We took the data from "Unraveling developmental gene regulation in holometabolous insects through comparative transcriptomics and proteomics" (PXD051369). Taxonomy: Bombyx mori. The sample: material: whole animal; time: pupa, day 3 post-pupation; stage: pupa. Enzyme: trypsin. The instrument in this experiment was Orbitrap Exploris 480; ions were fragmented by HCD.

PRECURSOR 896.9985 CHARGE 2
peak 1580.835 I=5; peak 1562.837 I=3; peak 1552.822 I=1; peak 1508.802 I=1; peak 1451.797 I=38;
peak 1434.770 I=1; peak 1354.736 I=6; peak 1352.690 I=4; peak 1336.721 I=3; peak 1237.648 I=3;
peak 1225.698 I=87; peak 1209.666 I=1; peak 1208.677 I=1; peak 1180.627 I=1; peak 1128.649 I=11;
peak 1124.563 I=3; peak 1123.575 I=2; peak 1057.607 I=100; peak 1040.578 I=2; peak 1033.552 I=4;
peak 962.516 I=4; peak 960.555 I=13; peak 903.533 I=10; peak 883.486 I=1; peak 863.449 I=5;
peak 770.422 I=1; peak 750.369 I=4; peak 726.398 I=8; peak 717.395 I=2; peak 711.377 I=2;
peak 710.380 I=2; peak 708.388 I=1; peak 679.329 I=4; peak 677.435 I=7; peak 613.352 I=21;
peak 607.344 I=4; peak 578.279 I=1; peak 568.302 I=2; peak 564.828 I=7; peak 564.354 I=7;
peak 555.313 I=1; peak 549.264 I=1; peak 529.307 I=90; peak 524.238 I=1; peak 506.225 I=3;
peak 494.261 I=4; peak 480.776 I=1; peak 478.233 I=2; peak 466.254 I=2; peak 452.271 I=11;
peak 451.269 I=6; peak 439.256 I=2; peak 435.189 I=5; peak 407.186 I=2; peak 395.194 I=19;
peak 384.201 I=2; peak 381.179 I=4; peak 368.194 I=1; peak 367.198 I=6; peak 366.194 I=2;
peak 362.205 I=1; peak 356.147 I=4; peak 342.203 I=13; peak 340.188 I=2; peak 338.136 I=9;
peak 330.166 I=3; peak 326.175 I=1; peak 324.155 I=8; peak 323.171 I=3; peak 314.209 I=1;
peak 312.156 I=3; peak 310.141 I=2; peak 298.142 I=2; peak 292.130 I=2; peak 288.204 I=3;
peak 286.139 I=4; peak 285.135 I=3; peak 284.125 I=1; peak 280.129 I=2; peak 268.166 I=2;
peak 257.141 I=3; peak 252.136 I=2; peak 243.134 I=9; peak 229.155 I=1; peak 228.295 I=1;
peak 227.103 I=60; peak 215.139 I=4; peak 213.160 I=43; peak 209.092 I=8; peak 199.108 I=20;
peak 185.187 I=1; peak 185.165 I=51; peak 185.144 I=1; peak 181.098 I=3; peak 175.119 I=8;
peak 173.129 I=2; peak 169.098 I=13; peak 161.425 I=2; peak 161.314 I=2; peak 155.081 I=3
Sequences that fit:
1. VIEPEPAPGPEIIYLR: 99%
Molecular formula: C84H133N19O24; Calculated monoisotopic mass: 1791.9771 Da; Matched intensity: 85%; Backbone bonds with an ion: 13 of 15; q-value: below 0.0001; Source protein: KETTIN (Bmkettin, Q8T103); Protein's organism: Bombyx mori; Observed mass: 1791.982 Da; Residues the ladder does not order: V1-I2, P10-E11
Assigned peaks: internal PG = 155.081 | internal PA = 169.098 | y1 = 175.119 | a2 = 185.165 | internal EP-CO = 199.108 | internal EP-H2O = 209.092 | b2 = 213.160 | internal IE-CO = 215.139 | internal EP = 227.103 | internal IE = 243.134 | internal PGP = 252.136 | internal EPA-H2O = 280.129 | internal GPE = 284.125 | y2 = 288.204 | internal EPA = 298.142 | a3 = 314.209 | internal PAPG = 323.171 | internal PEP = 324.155 | internal EPE-H2O = 338.136 | internal IEP = 340.188 | b3 = 342.203 | internal EPE = 356.147 | internal PGPE = 381.179 | internal PEPA = 395.194 | b4 = 439.256 | y3 = 451.269 | y8 2+ = 480.776 | internal PGPEI = 494.261 | y9 2+ = 529.307 | y4 = 564.354 | y10 2+ = 564.828 | b5 = 568.302 | internal PGPEII = 607.344 | y11 2+ = 613.352 | y5 = 677.435 | y13-H2O 2+ = 717.395 | y13 2+ = 726.398 | y7 = 903.533 | y8 = 960.555 | y9-NH3 = 1040.578 | y9 = 1057.607 | y10 = 1128.649 | y11-NH3 = 1208.677 | y11 = 1225.698 | y12-H2O = 1336.721 | y12 = 1354.736 | y13-NH3 = 1434.770 | y13 = 1451.797 | y14-H2O = 1562.837 | y14 = 1580.835